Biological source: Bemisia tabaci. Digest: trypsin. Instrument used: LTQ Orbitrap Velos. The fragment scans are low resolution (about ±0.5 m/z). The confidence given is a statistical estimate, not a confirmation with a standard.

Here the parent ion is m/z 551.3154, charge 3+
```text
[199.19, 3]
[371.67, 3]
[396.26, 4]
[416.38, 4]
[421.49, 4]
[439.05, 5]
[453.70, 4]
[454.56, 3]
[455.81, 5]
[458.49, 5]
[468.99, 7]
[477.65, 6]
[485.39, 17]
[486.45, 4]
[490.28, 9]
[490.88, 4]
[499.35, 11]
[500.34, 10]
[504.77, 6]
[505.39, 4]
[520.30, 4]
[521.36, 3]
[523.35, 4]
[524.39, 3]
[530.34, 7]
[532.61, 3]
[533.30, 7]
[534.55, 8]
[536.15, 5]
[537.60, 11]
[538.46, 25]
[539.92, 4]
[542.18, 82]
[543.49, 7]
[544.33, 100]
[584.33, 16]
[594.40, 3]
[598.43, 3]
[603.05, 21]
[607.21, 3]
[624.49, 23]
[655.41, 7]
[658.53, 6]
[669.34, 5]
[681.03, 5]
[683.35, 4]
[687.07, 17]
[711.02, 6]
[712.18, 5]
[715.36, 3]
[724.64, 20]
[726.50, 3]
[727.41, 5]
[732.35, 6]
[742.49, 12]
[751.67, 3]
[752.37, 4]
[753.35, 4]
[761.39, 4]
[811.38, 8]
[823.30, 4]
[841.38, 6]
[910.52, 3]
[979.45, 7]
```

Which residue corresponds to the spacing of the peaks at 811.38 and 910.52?
Gap 99.14: valine (V), residue mass 99.07.

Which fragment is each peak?
542.18 is y5, 742.49 is y7, 841.38 is y8, 421.49 is y8 2+, 534.55 is y10 2+, 727.41 is y13 2+, 199.19 is b2, 683.35 is b6, 811.38 is b7, 910.52 is b8, 499.35 is b9 2+, 490.28 is b9-H2O 2+, 485.39 is y4 or y9 2+, 584.33 is b5 or b11 2+

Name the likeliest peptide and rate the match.
VVQEQVQVSLGPQIK
Conf.: high, 99%

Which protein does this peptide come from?
40S ribosomal protein S14 (BEMITA_LOCUS5556, A0A7S5HG86), residues 8 to 22.